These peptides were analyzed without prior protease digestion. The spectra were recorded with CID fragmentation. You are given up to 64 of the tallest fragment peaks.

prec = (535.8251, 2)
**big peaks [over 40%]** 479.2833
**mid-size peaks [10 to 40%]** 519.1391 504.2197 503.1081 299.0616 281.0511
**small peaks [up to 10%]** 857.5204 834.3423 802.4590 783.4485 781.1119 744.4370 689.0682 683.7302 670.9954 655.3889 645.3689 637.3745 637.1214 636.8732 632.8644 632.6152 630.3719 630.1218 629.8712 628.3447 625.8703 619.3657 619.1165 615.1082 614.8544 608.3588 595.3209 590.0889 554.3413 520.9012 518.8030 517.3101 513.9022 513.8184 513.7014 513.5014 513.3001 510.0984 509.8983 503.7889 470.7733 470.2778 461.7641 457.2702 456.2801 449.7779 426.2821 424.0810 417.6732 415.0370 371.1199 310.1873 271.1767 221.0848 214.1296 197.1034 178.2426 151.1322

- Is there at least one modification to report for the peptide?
  No, there is none to report.

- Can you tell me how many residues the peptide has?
  9 residues in total.

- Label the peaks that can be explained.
  517.3101 [y4] | 645.3689 [y5] | 744.4370 [y6] | 857.5204 [y7] | 214.1296 [b2] | 426.2821 [b4] | 554.3413 [b5] | 655.3889 [b6] | 783.4485 [b7] | 470.2778 [b8^2+] | 271.1767 [y2-17] | 628.3447 [y5-17] | 197.1034 [b2-17] | 310.1873 [b3-17] | 637.3745 [b6-18] | 461.7641 [b8-17^2+]

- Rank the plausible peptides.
  1. GRLVQTQRL | 0.99

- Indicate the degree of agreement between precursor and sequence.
  The calculated m/z is 535.8251, so the error is 0.0 ppm.

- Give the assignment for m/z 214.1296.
  m/z 214.1296, ion b2, the first 2 residues (GR), charge 1+.